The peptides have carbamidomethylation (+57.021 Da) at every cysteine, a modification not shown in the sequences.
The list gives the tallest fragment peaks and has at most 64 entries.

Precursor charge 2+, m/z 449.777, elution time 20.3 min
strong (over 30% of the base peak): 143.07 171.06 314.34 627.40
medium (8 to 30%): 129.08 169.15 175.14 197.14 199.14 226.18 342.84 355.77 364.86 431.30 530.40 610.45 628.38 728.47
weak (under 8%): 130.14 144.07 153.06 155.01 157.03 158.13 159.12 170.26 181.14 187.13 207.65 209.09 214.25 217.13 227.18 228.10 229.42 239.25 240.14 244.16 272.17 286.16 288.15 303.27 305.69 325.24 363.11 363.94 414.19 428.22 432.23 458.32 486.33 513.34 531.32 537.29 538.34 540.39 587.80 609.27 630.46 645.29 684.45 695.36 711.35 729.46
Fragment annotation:
| m/z | ion |
|---|---|
| 143.07 | a2 |
| 153.06 | b2-18 |
| 158.13 | y1-17 |
| 171.06 | b2 |
| 175.14 | y1 |
| 244.16 | a3 |
| 272.17 | b3 |
| 286.16 | y2-17 |
| 303.27 | y2 |
| 314.34 | y5^2+ |
| 355.77 | y6-18^2+ |
| 364.86 | y6^2+ |
| 431.30 | y3 |
| 432.23 | y3 13C |
| 513.34 | y4-17 |
| 530.40 | y4 |
| 531.32 | y4 13C |
| 610.45 | y5-17 |
| 627.40 | y5 |
| 628.38 | y5 13C |
| 728.47 | y6 |
| 729.46 | y6 13C |
Match: GLTPVQKR (99%)
Mods: none | Chemical formula: C39H71N13O11 | Intensity explained: 68% | Cleavages seen: 6 of 7 | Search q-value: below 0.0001 | Source protein: Phenylalanine--tRNA ligase beta subunit (pheT, I7G3K9) | Observed mass: 897.539 Da

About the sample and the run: The sample under study is from Mycolicibacterium smegmatis. Conditions of this sample: material: whole cells; medium: Middlebrook 7H9; time: mid-exponential phase (OD600 0.8); genotype: wild type. The proteins had been digested by trypsin. Mass spectrometer used: Orbitrap Fusion. MS2 resolution: low (0.5 m/z tolerance).